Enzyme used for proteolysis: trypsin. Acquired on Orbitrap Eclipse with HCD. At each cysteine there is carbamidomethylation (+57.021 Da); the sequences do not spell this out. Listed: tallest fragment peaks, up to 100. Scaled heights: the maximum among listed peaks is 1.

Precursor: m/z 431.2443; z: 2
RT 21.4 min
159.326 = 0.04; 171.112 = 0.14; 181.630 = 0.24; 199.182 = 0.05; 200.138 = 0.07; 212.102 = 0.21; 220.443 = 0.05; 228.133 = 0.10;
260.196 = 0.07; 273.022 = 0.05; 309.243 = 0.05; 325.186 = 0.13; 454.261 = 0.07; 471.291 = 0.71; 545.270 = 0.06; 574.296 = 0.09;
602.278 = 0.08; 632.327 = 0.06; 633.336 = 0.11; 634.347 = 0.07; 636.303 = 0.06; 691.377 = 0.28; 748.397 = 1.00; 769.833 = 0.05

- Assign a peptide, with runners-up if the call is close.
    LGGYPNIK - confident

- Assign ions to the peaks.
  171.112 = b2+; 200.138 = a3+; 212.102 = internal PN; 228.133 = b3+; 260.196 = y2+; 325.186 = internal PNI; 454.261 = y4-NH3+; 471.291 = y4+; 634.347 = y5+; 691.377 = y6+; 748.397 = y7+